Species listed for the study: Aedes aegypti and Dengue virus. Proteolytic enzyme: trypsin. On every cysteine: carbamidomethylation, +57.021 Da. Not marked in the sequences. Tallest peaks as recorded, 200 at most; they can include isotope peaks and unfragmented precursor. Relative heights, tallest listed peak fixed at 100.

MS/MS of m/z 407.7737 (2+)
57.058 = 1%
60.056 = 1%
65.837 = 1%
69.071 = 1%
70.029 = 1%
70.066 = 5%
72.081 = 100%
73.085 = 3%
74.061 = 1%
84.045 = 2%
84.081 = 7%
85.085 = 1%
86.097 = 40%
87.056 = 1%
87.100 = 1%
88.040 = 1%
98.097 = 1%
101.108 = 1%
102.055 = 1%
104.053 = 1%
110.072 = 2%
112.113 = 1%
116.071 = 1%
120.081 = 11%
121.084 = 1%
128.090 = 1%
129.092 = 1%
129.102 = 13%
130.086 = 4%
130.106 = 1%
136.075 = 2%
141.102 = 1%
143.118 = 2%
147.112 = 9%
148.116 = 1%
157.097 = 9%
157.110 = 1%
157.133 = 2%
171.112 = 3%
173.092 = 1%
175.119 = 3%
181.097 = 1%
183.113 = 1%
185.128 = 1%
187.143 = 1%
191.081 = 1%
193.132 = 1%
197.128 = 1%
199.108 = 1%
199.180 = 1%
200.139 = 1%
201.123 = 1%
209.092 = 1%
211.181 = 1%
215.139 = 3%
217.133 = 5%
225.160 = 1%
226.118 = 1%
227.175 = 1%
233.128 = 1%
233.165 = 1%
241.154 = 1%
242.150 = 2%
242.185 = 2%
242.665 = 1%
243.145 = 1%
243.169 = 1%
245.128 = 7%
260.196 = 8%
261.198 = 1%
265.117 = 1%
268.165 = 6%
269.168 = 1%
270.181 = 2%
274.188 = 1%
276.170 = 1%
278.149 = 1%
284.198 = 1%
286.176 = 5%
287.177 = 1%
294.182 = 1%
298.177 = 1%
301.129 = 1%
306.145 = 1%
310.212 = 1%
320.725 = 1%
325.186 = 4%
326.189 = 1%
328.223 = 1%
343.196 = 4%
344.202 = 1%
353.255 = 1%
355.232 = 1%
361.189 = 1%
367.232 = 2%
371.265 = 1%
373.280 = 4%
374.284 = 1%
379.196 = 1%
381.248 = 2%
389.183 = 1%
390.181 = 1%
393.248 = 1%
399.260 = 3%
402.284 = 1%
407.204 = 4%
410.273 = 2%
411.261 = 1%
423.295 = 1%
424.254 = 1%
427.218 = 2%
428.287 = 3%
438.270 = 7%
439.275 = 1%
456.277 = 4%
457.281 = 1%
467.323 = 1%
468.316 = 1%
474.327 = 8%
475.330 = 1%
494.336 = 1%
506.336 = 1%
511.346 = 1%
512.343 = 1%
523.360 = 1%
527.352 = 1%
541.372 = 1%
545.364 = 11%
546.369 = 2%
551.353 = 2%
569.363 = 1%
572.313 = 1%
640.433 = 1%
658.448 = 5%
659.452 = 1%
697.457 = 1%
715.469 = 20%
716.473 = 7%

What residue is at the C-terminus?
It is lysine (K).

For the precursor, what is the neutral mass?
In daltons, 813.533, from (m/z − 1.00728) × 2.

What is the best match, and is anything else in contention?
VGLATLLK (confidence 99%)

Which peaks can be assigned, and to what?
V immonium (72.081); V immonium isotope (73.085); T immonium (74.061); K-NH3 immonium (84.081); K-NH3 immonium isotope (85.085); L/I immonium (86.097); L/I immonium isotope (87.100); K immonium (101.108); a2 (129.102); y1-NH3 (130.086); a2 isotope (130.106); int(GL-CO) (143.118); y1 (147.112); y1 isotope (148.116); b2 (157.097); int(LA-CO) (157.133); int(GL) (171.112); int(AT) (173.092); int(LA) (185.128); int(TL-CO) (187.143); int(TL-H2O) (197.128); int(LL-CO) (199.180); int(TL) (215.139); int(LL) (227.175); int(GLA) (242.150); a3 (242.185); y2 (260.196); y2 isotope (261.198); int(LAT-H2O) (268.165); int(LAT-H2O) isotope (269.168); b3 (270.181); int(LAT) (286.176); int(LAT) isotope (287.177); int(TLL-H2O) (310.212); y6-H2O++ (320.725); int(TLL) (328.223); int(GLAT) (343.196); int(GLAT) isotope (344.202); y3 (373.280); y3 isotope (374.284); prec-NH3++ (399.260); b5-H2O (424.254); y4 (474.327); y4 isotope (475.330); y5-H2O (527.352); y5 (545.364); y5 isotope (546.369); y6-H2O (640.433); y6 (658.448); y6 isotope (659.452); y7-H2O (697.457); y7 (715.469); y7 isotope (716.473)

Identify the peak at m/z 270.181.
m/z 270.181 is identified as b3, representing the first 3 residues (VGL), charge 1+.

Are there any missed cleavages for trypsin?
Missed cleavages: none.

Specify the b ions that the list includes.
b2 and b3.

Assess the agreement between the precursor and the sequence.
The calculated m/z equals 407.7735; accordingly, the error equals +0.6 ppm.